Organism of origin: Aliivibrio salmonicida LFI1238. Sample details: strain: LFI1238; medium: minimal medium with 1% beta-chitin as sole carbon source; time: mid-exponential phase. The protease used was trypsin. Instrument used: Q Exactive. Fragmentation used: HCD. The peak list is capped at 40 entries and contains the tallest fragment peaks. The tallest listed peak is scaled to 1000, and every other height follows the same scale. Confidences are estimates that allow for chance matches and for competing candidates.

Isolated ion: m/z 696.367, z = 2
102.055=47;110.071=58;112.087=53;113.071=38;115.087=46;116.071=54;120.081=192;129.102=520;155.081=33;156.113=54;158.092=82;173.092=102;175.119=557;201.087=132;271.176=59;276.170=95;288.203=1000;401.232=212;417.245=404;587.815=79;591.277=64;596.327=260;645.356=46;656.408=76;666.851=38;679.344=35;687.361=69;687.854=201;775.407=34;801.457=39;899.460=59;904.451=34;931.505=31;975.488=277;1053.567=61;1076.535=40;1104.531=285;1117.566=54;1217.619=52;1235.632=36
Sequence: AEFKDRIDELR
Probability: 0.99
Next best: n/a
Molecular formula: C60H98N18O20
Calculated mass: 1390.7205 Da
Source protein: Chaperone protein skp (VSAL_I2418, B6EK48)
Measured neutral mass: 1390.719 Da
Ion assignments: 288.203 y2 | 175.119 y1 | 417.245 y3 | 1104.531 b9 | 975.488 b8 | 596.327 y9++ | 401.232 y6++ | 687.854 parent-NH3++ | 120.081 imm F | 201.087 b2 | 173.092 a2 | 276.170 int FK | 158.092 y1-NH3 | 587.815 y9-NH3++ | 687.361 parent-H2O++ | 591.277 b5 | 271.176 y2-NH3 | 899.460 y7-NH3 | 112.087 imm R-NH3 | 1217.619 b10 | 102.055 imm E | 645.356 y5 | 1076.535 a9 | 801.457 y6